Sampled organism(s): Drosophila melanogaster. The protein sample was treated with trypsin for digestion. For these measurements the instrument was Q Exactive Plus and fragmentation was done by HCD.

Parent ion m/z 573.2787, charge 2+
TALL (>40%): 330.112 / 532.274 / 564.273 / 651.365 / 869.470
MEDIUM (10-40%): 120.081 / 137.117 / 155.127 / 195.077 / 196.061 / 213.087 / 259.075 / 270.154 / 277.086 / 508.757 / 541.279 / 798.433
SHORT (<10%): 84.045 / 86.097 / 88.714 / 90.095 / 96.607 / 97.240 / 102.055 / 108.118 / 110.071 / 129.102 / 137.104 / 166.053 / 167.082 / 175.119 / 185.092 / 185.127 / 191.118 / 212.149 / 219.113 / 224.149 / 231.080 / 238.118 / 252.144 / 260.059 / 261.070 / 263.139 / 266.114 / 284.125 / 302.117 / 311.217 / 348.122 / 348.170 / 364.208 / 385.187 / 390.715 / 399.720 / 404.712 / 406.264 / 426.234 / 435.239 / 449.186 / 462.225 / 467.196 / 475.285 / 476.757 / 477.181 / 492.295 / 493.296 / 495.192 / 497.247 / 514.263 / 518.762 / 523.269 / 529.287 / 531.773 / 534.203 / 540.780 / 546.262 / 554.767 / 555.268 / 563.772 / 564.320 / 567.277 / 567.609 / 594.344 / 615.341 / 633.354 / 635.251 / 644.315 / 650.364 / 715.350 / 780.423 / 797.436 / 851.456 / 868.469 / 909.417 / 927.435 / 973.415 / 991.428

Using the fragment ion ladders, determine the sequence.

Precursor neutral mass is 1144.543 Da (m/z 573.2787, charge state 2+).

Start at 19.018 (water plus a proton) and follow the y series from the C-terminus:
y1 155.127: +136.109 = K(+8.01)
y2 270.154: +115.027 = D
y3 406.264: +136.110 = K(+8.01)
y4 493.296: +87.032 = S
y5 594.344: +101.048 = T
y6 651.365: +57.021 = G
y7 798.433: +147.068 = F
y8 869.470: +71.037 = A
MH+ minus the last y ion: 276.08 = maybe E + M(+15.99); order not shown

b ions read from the N-terminal end; the starting point is a proton (1.007):
b2 277.086: +276.079 = maybe E + M(+15.99); order not shown
b3 348.122: +71.036 = A
b4 495.192: +147.070 = F
b ion 991.428: +496.236 = a gap, left open
From the final b ion to the full peptide (MH+, water subtracted): 136.11 = K(+8.01)

That gives (276.079 Da)AFGTSK[Label:13C(6)15N(2)]DK[Label:13C(6)15N(2)]; these steps do not settle the rest.

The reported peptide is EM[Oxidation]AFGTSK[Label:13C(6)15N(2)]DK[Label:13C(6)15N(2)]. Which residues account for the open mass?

- EM[Oxidation]: calculated 276.078, observed 276.079
Total: 1144.541 Da calculated, 1144.543 Da from the precursor.

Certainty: secure, 99%
Ions assigned: 155.127 [y1], 270.154 [y2], 406.264 [y3], 493.296 [y4], 594.344 [y5], 651.365 [y6], 798.433 [y7], 399.720 [y7²⁺], 869.470 [y8], 435.239 [y8²⁺], 508.757 [y9²⁺], 277.086 [b2], 348.122 [b3], 495.192 [b4], 991.428 [b9], 137.117 [y1-H2O], 252.144 [y2-H2O], 475.285 [y4-H2O], 633.354 [y6-H2O], 780.423 [y7-H2O], 390.715 [y7-H2O²⁺], 851.456 [y8-H2O], 426.234 [y8-H2O²⁺], 476.757 [y9-CH4SO²⁺], 213.087 [b2-CH4SO], 259.075 [b2-H2O], 284.125 [b3-CH4SO], 330.112 [b3-H2O], 477.181 [b4-H2O], 534.203 [b5-H2O], 635.251 [b6-H2O], 927.435 [b9-CH4SO], 973.415 [b9-H2O], 102.055 [a1], 467.196 [a4], 541.279 [parent-CH4SO²⁺], 564.273 [parent-H2O²⁺], 191.118 [internal AF-CO], 219.113 [internal AF], 224.149 [internal SK[Label:13C(6)15N(2)]], 84.045 [immonium E-H2O], 120.081 [immonium F]